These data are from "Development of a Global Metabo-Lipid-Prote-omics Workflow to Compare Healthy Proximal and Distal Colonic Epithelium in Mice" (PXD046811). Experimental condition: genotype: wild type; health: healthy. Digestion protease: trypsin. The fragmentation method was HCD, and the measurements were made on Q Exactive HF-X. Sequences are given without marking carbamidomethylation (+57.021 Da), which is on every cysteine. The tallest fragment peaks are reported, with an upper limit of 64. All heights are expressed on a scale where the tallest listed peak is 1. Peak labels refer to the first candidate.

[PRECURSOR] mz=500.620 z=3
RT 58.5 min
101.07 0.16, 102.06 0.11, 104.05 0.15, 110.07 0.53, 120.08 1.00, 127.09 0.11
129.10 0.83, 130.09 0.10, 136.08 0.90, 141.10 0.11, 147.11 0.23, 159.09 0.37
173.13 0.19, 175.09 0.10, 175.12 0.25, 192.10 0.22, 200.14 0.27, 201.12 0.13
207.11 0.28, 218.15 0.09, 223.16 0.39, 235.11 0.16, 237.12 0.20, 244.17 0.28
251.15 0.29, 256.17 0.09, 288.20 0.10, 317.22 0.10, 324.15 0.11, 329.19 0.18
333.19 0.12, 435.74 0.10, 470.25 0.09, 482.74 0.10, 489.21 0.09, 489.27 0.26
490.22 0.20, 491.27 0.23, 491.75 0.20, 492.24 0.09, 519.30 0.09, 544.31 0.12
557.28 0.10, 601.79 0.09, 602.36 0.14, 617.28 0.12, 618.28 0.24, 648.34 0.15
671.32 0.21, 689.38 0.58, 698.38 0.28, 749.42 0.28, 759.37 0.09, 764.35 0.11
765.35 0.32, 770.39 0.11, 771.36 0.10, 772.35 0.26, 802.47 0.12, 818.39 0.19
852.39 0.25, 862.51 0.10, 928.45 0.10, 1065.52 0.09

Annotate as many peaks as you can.
147.11: y1
218.15: y2
317.22: y3
489.27: y5
602.36: y6
689.38: y7
802.47: y8
544.31: b5
698.38: b7
129.10: y1-H2O
130.09: y1-NH3
200.14: y2-H2O
201.12: y2-NH3

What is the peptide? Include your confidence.
IKSTNPGISIGDVAK
Estimated confidence: 99%
Likely co-fragmented peptide: YTDDWFNSHGTR, charge 3, m/z 500.22; its peaks: y1 175.12, y3 333.19, y4 470.25, y5 557.28, y6 671.32, y7 818.39